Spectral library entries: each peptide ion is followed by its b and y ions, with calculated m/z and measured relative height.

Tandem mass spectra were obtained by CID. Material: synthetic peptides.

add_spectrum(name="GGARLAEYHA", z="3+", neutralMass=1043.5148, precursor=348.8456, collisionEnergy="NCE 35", mz=np.array([115.050, 171.598, 186.087, 227.114, 228.140, 260.114, 263.658, 295.632, 328.180, 342.188, 390.177, 409.711, 430.225, 455.272, 465.743, 478.241, 494.254, 519.220, 526.310, 590.257]), rel=np.array([0.070, 0.040, 0.020, 0.040, 0.070, 0.030, 0.590, 0.100, 0.160, 0.340, 0.200, 0.020, 0.170, 0.090, 1.000, 0.050, 0.160, 0.490, 0.070, 0.070]), assignment=["b2+", "b4++", "b3+", "y2+", "b5++", "y4++", "b6++", "y5++", "b7++", "b4+", "y3+", "b8++", "y7++", "b5+", "y8++", "b9++", "y9++", "y4+", "b6+", "y5+"])

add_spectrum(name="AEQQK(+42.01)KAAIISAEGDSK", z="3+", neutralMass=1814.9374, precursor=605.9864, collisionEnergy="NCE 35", mz=np.array([201.087, 234.145, 314.158, 329.146, 349.172, 378.206, 403.698, 406.193, 413.725, 449.243, 457.204, 460.240, 495.759, 505.785, 531.277, 535.236, 562.327, 595.325, 627.310, 641.362, 680.378, 693.305, 705.883, 734.394, 744.407, 755.405, 791.907, 806.389, 808.436, 826.442, 835.423, 897.479, 919.473, 990.510, 1010.563, 1061.547, 1123.647]), rel=np.array([0.020, 0.100, 0.010, 0.010, 0.030, 0.010, 0.120, 0.270, 0.090, 0.330, 0.020, 0.100, 0.010, 0.960, 0.020, 0.330, 0.690, 0.010, 0.200, 0.090, 0.020, 1.000, 0.390, 0.070, 0.020, 0.030, 0.150, 0.560, 0.040, 0.030, 0.060, 0.160, 0.140, 0.030, 0.180, 0.010, 0.020]), assignment=["b2+", "y2+", "b5++", "b3+", "y3+", "b6++", "y8++", "y4+", "b7++", "b8++", "b4+", "y9++", "y10++", "b9++", "y11++", "y5+", "b10++", "y12++", "b5+", "b12++", "y13++", "y7+", "b13++", "b14++", "y14++", "b6+", "b15++", "y8+", "y15++", "b7+", "b16++", "b8+", "y9+", "y10+", "b9+", "y11+", "b10+"])

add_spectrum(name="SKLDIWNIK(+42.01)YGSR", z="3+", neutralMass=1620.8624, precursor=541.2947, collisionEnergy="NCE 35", mz=np.array([175.119, 216.134, 241.622, 262.151, 279.168, 319.172, 326.674, 329.218, 372.208, 383.216, 429.229, 440.238, 444.245, 482.236, 485.771, 533.277, 557.329, 570.824, 589.819, 647.333, 652.341, 680.867, 703.875, 724.383, 743.409, 765.425, 767.922, 857.452, 879.468, 970.536, 1140.641]), rel=np.array([0.040, 0.080, 0.050, 0.080, 0.010, 0.350, 0.130, 0.040, 0.070, 0.200, 0.120, 0.230, 0.050, 1.000, 0.310, 0.510, 0.330, 0.650, 0.060, 0.050, 0.910, 0.080, 0.070, 0.040, 0.150, 0.130, 0.010, 0.260, 0.080, 0.060, 0.020]), assignment=["y1+", "b2+", "y4++", "y2+", "b5++", "y3+", "y5++", "b3+", "b6++", "y6++", "b7++", "y7++", "b4+", "y4+", "b8++", "y8++", "b5+", "b9++", "y9++", "y10++", "y5+", "b11++", "y11++", "b12++", "b6+", "y6+", "y12++", "b7+", "y7+", "b8+", "b9+"])

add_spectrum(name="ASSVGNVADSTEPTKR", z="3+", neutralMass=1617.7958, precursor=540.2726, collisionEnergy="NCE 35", mz=np.array([159.076, 345.177, 502.754, 552.288, 609.310, 637.820, 687.355, 731.405, 774.387]), rel=np.array([0.019, 0.019, 0.076, 0.019, 0.057, 0.906, 0.226, 1.000, 0.057]), assignment=["b2+", "b4+", "y9++", "y10++", "y11++", "y12++", "y13++", "y6+", "y15++"])

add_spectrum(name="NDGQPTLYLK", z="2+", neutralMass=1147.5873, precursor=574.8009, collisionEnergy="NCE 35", mz=np.array([230.077, 260.197, 287.099, 415.157, 423.260, 517.779, 726.342, 734.445, 862.503, 889.405, 919.525, 1002.489]), rel=np.array([0.140, 0.030, 0.030, 0.370, 0.060, 0.020, 0.020, 1.000, 0.050, 0.020, 0.230, 0.030]), assignment=["b2+", "y2+", "b3+", "b4+", "y3+", "y9++", "b7+", "y6+", "y7+", "b8+", "y8+", "b9+"])

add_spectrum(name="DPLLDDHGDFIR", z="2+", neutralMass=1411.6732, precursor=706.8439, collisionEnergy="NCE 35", mz=np.array([326.171, 435.271, 439.255, 487.720, 544.262, 550.298, 554.282, 600.804, 607.320, 649.330, 669.309, 744.379, 806.368, 859.406, 863.389, 974.433, 978.416, 1087.517, 1200.601, 1238.569]), rel=np.array([0.060, 0.080, 0.040, 0.010, 0.080, 0.010, 0.040, 0.110, 0.070, 1.000, 0.030, 0.110, 0.020, 0.080, 0.030, 0.200, 0.060, 0.090, 0.010, 0.030]), assignment=["b3+", "y3+", "b4+", "y8++", "y9++", "y4+", "b5+", "y10++", "y5+", "y11++", "b6+", "y6+", "b7+", "y7+", "b8+", "y8+", "b9+", "y9+", "y10+", "b11+"])

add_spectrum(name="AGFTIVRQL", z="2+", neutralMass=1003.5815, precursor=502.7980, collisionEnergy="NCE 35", mz=np.array([260.160, 276.134, 314.711, 365.235, 373.221, 377.182, 416.262, 437.251, 438.769, 467.279, 490.266, 515.330, 589.334, 628.414, 729.462, 745.436, 873.494, 876.530]), rel=np.array([0.070, 0.050, 0.010, 0.010, 0.020, 0.120, 0.420, 0.270, 0.230, 0.110, 0.430, 1.000, 0.180, 0.310, 0.230, 0.260, 0.100, 0.010]), assignment=["y2+", "b3+", "y5++", "y6++", "b7++", "b4+", "y3+", "b8++", "y7++", "y8++", "b5+", "y4+", "b6+", "y5+", "y6+", "b7+", "b8+", "y7+"])

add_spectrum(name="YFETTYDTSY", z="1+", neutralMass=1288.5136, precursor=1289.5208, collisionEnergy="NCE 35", mz=np.array([440.182, 485.188, 541.229, 642.277, 648.251, 749.299, 805.340, 850.346, 920.367, 979.389, 1021.415, 1108.447, 1126.458]), rel=np.array([0.086, 0.014, 0.100, 0.229, 0.143, 0.186, 0.371, 0.157, 0.628, 0.171, 0.843, 1.000, 0.043]), assignment=["b3+", "y4+", "b4+", "b5+", "y5+", "y6+", "b6+", "y7+", "b7+", "y8+", "b8+", "b9+", "y9+"])

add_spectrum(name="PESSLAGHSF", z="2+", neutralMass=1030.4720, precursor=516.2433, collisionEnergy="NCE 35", mz=np.array([166.086, 227.103, 253.118, 314.135, 390.177, 401.167, 433.704, 447.199, 467.717, 585.288, 631.320, 642.309, 718.352, 779.368, 805.384, 866.400, 934.427]), rel=np.array([0.062, 0.500, 0.167, 0.208, 0.458, 0.062, 0.854, 0.292, 0.021, 0.146, 0.146, 0.021, 0.167, 0.208, 1.000, 0.042, 0.146]), assignment=["y1+", "b2+", "y2+", "b3+", "y3+", "b4+", "b9++", "y4+", "y9++", "b6+", "y6+", "b7+", "y7+", "b8+", "y8+", "b9+", "y9+"])

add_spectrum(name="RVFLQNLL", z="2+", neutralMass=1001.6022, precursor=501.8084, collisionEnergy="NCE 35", mz=np.array([245.186, 256.177, 359.229, 379.719, 403.245, 436.261, 487.287, 516.329, 600.372, 644.388, 758.431, 871.515]), rel=np.array([0.030, 0.010, 0.040, 0.130, 0.030, 1.000, 0.050, 0.070, 0.020, 0.110, 0.240, 0.140]), assignment=["y2+", "b2+", "y3+", "b6++", "b3+", "b7++", "y4+", "b4+", "y5+", "b5+", "b6+", "b7+"])

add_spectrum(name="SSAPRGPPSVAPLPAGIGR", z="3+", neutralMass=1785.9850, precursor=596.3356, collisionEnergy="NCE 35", mz=np.array([201.627, 285.672, 345.224, 390.740, 402.246, 426.259, 468.749, 473.283, 475.793, 499.262, 504.267, 519.309, 552.793, 556.284, 567.835, 570.336, 609.336, 683.420, 693.380, 721.891, 771.449, 778.433, 780.473, 806.944, 837.421, 850.484, 851.510, 936.490, 1007.527, 1217.664]), rel=np.array([0.010, 0.090, 0.010, 0.410, 0.030, 0.160, 0.130, 0.020, 0.020, 0.010, 0.720, 0.010, 0.110, 0.010, 0.040, 0.530, 0.320, 0.040, 0.030, 0.010, 0.060, 0.050, 1.000, 0.030, 0.030, 0.010, 0.070, 0.080, 0.290, 0.040]), assignment=["y4++", "y6++", "y3+", "y8++", "y4+", "y9++", "b10++", "y5+", "y10++", "b5+", "b11++", "y11++", "b12++", "b6+", "y12++", "y6+", "b13++", "y7+", "b15++", "b16++", "y16++", "b17++", "y8+", "b18++", "b9+", "y18++", "y9+", "b10+", "b11+", "b13+"])

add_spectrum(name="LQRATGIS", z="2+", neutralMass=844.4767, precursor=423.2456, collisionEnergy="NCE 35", mz=np.array([219.134, 242.150, 276.155, 314.182, 366.704, 370.724, 377.203, 398.251, 448.240, 469.288, 570.336, 604.341, 627.357, 732.400, 740.441]), rel=np.array([0.020, 0.080, 0.020, 0.030, 0.010, 1.000, 0.030, 0.040, 0.020, 0.060, 0.100, 0.140, 0.180, 0.020, 0.280]), assignment=["y2+", "b2+", "y3+", "b6++", "y7++", "b7++", "y4+", "b3+", "y5+", "b4+", "b5+", "y6+", "b6+", "y7+", "b7+"])

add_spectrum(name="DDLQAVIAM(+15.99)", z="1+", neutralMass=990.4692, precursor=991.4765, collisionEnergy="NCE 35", mz=np.array([344.145, 449.243, 472.204, 520.280, 543.241, 642.309, 648.339, 755.393, 761.423, 826.430, 876.450]), rel=np.array([0.020, 0.040, 0.030, 0.060, 0.130, 0.590, 0.050, 1.000, 0.060, 0.770, 0.020]), assignment=["b3+", "y4+", "b4+", "y5+", "b5+", "b6+", "y6+", "b7+", "y7+", "b8+", "y8+"])